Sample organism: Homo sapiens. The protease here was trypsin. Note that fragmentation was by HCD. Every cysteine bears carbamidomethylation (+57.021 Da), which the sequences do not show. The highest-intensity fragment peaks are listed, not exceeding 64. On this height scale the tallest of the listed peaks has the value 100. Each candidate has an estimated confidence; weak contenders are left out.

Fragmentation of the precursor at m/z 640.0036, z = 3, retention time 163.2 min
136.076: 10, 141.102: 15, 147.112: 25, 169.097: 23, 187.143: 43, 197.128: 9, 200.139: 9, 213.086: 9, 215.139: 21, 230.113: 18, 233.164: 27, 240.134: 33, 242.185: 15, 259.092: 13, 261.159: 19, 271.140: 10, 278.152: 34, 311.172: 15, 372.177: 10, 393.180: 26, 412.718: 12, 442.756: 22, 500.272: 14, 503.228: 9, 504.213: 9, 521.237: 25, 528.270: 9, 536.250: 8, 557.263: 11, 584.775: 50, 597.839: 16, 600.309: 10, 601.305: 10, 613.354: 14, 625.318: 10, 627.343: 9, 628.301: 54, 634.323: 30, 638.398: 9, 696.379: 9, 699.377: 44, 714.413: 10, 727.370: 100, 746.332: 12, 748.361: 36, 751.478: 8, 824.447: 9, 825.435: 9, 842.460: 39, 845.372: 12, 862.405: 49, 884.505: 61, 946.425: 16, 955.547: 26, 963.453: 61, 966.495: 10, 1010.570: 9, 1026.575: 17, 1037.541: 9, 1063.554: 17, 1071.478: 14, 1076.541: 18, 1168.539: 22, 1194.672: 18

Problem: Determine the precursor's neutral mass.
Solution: In daltons, 1916.989, from (m/z − 1.00728) × 3.

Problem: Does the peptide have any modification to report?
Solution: Nope.

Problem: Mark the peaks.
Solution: 147.112 y(1), 278.152 y(2), 393.180 y(3), 521.237 y(4), 634.323 y(5), 748.361 y(6), 862.405 y(7), 963.453 y(8), 1076.541 y(9), 242.185 b(2), 500.272 b(4), 613.354 b(5), 842.460 b(7), 955.547 b(8), 699.377 b(12)++, 503.228 y(4)-H2O, 504.213 y(4)-NH3, 845.372 y(7)-NH3, 946.425 y(8)-NH3, 824.447 b(7)-H2O, 825.435 b(7)-NH3, 372.177 int(EEI)

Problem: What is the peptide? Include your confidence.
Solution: LKEEITQLTNNLQDMK 0.99

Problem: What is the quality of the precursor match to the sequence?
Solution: Expected m/z 640.0032; deviation +0.6 ppm.

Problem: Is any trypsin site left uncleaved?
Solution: The count is 1, after K2.

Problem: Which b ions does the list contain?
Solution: b2, b4, b5, b7, b8 and b12.